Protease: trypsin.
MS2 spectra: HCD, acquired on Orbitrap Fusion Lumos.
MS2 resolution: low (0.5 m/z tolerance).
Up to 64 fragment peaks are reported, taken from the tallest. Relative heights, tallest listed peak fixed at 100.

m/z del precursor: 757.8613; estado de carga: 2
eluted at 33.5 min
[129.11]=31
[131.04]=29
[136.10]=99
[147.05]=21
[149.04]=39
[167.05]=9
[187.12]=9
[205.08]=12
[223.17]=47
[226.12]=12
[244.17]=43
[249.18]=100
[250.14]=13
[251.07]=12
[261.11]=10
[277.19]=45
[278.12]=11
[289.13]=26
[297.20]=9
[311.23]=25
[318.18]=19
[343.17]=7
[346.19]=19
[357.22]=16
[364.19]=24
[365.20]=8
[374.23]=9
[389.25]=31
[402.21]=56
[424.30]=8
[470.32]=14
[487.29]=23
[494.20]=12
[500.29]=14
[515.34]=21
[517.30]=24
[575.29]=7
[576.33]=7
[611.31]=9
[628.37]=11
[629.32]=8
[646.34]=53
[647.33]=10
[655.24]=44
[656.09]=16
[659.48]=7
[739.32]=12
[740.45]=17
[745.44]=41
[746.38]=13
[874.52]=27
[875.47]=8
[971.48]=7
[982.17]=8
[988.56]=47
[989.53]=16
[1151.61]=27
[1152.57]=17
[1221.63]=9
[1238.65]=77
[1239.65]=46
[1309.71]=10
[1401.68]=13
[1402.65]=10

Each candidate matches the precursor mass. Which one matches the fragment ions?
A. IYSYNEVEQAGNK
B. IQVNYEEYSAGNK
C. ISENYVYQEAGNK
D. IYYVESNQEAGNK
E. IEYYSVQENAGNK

Option A, IYSYNEVEQAGNK.

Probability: 99%
Labelled peaks:
- y1-H2O+, 129.11
- immonium Y, 136.10
- y1+, 147.05
- y2-NH3+, 244.17
- a2+, 249.18
- y2+, 261.11
- b2+, 277.19
- y3+, 318.18
- b3-H2O+, 346.19
- b3+, 364.19
- b3+ isotope, 365.20
- y4+, 389.25
- y5-NH3+, 500.29
- y5+, 517.30
- y6-H2O+, 628.37
- y6+, 646.34
- y6+ isotope, 647.33
- y7+, 745.44
- y7+ isotope, 746.38
- y8+, 874.52
- y8+ isotope, 875.47
- y9-NH3+, 971.48
- y9+, 988.56
- y9+ isotope, 989.53
- y10+, 1151.61
- y10+ isotope, 1152.57
- y11-NH3+, 1221.63
- y11+, 1238.65
- y11+ isotope, 1239.65
- y12+, 1401.68
- y12+ isotope, 1402.65